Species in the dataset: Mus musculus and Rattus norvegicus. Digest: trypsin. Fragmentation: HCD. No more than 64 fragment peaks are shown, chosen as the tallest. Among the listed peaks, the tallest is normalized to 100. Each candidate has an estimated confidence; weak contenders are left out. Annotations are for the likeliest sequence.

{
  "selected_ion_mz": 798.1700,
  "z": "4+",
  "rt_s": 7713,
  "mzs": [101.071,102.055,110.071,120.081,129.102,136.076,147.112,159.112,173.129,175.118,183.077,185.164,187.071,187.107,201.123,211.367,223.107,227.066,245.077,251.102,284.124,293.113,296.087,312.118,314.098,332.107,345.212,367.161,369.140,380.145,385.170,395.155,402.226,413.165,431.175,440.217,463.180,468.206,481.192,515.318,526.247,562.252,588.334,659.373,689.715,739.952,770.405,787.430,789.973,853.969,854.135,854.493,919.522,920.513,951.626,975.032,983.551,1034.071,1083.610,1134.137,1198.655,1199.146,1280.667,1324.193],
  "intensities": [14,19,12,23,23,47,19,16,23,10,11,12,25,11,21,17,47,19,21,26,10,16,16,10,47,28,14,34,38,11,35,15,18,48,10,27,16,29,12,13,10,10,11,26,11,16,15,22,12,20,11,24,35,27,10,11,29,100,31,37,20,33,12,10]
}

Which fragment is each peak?
101.071 immonium Q | 102.055 a1 | 110.071 immonium H | 129.102 y1-H2O | 136.076 immonium Y | 147.112 y1 | 159.112 internal SV-CO | 173.129 internal LS-CO | 187.107 internal SV | 201.123 internal LS | 223.107 internal SY-CO | 227.066 b2-H2O | 245.077 b2 | 251.102 internal SY | 293.113 internal YE | 314.098 b3-H2O | 332.107 b3 | 345.212 y3 | 380.145 internal SYE | 402.226 y4 | 413.165 b4-H2O | 431.175 b4 | 481.192 internal SYET | 515.318 y5 | 526.247 b5-H2O | 689.715 y18+++ | 739.952 y13++ | 919.522 y16++ | 920.513 y24+++ | 951.626 y9 | 975.032 y17-NH3++ | 983.551 y17++ | 1034.071 y18++ | 1083.610 y19++ | 1134.137 y20++ | 1198.655 y21++ | 1199.146 y21++ iso1

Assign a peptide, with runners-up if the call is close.
EDSVLSYETVTQMEVHYARPIIILGPTK
Estimated confidence: 99%